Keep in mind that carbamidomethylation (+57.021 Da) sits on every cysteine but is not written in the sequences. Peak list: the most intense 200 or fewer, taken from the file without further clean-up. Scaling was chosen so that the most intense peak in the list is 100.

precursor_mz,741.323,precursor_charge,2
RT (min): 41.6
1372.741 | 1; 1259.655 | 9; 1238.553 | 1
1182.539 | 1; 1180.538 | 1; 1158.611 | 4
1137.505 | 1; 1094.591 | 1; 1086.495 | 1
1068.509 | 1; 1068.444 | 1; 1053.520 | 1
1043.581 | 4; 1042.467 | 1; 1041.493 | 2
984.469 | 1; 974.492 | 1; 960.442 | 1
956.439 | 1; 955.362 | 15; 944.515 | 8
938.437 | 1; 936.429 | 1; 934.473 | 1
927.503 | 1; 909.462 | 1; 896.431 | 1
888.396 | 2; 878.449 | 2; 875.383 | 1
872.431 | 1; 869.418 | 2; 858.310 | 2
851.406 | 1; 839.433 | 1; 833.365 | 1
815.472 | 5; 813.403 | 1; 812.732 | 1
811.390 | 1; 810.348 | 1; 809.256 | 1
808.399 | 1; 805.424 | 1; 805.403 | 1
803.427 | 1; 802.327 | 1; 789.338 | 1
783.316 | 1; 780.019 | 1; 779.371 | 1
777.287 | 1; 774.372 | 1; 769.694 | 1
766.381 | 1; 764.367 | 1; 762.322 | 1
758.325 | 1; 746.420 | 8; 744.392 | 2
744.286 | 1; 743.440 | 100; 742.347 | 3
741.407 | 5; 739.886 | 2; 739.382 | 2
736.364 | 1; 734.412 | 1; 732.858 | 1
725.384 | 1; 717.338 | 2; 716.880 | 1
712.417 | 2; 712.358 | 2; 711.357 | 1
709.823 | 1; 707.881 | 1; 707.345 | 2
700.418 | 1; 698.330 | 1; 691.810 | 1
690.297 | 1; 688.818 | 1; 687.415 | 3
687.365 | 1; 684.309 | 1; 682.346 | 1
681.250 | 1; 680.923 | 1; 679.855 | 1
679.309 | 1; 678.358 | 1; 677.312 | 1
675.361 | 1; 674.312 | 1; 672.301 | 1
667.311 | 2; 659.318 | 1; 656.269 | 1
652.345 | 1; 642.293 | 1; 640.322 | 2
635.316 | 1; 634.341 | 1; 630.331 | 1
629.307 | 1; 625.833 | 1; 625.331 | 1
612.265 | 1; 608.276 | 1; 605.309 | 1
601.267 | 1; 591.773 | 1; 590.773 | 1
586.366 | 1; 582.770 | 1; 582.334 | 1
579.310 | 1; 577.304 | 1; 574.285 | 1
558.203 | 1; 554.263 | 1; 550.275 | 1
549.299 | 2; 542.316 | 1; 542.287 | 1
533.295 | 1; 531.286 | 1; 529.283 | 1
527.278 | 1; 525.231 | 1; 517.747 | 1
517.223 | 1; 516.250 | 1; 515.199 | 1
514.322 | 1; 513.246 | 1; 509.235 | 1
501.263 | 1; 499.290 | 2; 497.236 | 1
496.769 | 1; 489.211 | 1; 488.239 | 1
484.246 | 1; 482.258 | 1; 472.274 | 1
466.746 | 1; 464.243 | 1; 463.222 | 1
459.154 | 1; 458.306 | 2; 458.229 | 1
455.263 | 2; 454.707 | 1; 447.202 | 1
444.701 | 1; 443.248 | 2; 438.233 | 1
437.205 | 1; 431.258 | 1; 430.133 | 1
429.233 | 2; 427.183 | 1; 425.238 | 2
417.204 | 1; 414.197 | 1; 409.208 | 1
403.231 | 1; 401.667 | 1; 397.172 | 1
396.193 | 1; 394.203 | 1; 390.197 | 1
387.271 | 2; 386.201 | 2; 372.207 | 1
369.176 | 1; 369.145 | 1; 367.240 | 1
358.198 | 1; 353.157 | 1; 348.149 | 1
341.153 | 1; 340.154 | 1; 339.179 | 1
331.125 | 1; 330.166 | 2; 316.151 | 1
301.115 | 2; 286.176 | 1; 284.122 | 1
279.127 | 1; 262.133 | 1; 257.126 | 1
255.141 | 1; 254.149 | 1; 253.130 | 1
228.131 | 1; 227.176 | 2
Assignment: GQDLLPCECDFK (confidence 90%)
Modifications: only the fixed ones | Measured neutral mass: 1480.631 Da
Ions assigned: 409.21 [y3], 858.31 [y6], 955.36 [y7], 1068.44 [y8], 301.12 [b3], 414.20 [b4], 527.28 [b5], 681.25 [y5-NH3], 397.17 [b4-NH3], 386.20 [a4], 499.29 [a5]

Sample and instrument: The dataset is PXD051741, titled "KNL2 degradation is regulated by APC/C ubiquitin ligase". Derived from Arabidopsis thaliana. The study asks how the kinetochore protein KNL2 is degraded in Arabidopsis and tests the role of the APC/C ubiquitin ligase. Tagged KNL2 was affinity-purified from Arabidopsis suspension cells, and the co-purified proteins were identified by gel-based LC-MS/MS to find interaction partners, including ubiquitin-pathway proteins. Recorded for this sample: extract: IgG bead affinity purification, in-gel tryptic digest. Proteolytic enzyme: trypsin. MS instrument: maXis.